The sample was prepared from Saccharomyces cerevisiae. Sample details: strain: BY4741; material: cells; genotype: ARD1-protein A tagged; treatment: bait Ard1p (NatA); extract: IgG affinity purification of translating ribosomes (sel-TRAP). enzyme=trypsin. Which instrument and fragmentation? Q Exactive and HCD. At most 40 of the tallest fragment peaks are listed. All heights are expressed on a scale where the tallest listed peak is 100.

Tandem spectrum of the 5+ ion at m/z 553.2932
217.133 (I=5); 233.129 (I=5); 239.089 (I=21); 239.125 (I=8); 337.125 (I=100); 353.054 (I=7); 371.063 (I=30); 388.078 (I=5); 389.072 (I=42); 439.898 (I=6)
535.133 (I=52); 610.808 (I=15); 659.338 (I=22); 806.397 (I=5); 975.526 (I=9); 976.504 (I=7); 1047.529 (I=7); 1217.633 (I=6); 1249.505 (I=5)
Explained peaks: {"806.40": "y6", "976.50": "y8", "610.81": "y10^2+", "659.34": "y11^2+", "439.90": "y11^3+", "975.53": "b10", "1217.63": "b12"}
Candidates, best first:
#1 GLDLPHVGSVIELDPPFAVEDHLHR: 90%
Modifications: none
Molecular formula: C125H192N34O37
Theoretical neutral mass: 2761.4188 Da
Bonds covered: 6 of 24
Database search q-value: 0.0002
Protein match: ATP-dependent RNA helicase DBP7 (DBP7, P36120)
Species: Saccharomyces cerevisiae
Order not shown by the fragments: G1-V10, I11-E12, L13-D14, P16-F17, A18-V19, E20-R25